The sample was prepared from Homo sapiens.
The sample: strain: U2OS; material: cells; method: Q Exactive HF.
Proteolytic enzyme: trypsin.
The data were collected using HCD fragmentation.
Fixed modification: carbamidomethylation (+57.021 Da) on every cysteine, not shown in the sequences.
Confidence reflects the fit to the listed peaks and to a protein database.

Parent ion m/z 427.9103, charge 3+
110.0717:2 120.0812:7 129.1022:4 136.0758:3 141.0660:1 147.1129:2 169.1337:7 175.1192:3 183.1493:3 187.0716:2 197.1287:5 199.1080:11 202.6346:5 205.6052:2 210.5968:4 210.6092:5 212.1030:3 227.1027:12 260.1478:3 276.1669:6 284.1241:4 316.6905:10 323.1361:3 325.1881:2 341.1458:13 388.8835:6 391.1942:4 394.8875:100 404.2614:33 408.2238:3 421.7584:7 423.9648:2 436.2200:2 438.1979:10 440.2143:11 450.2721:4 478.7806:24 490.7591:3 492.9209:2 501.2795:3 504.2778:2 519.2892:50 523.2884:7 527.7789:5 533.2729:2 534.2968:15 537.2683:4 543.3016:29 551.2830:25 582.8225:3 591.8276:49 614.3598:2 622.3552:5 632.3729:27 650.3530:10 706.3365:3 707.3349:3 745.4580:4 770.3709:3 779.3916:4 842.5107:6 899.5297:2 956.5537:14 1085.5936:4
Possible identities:
* VPEGGPLLDTRK	near certain, 99%
Elemental formula: C56H96N16O18 | Calculated mass: 1280.7089 Da | Precursor mass error: +0.2 ppm | Matched intensity: 85% | From protein: Zinc finger protein 74 (ZNF74, Q16587) | Protein's organism: Homo sapiens | Observed mass: 1280.709 Da | Order not fixed by the main ion series: T10-R11
Peak identities:
129.1022 → y1-H2O
147.1129 → y1
169.1337 → a2
187.0716 → int(EG)
197.1287 → b2
199.1080 → int(PE-CO)
202.6346 → y3++
212.1030 → int(GGP)
227.1027 → int(PE)
260.1478 → y4++
284.1241 → int(PEG)
316.6905 → y5++
325.1881 → int(GGPL)
341.1458 → int(PEGG)
394.8875 → y11+++
404.2614 → y3
421.7584 → y7++
438.1979 → int(PEGGP)
440.2143 → b5
450.2721 → y8++
478.7806 → y9++
501.2795 → y4-H2O
519.2892 → y4
534.2968 → y10-H2O++
537.2683 → b6
543.3016 → y10++
551.2830 → int(PEGGPL)
582.8225 → y11-H2O++
591.8276 → y11++
614.3598 → y5-H2O
622.3552 → a7
632.3729 → y5
650.3530 → b7
745.4580 → y6
842.5107 → y7
899.5297 → y8
956.5537 → y9
1085.5936 → y10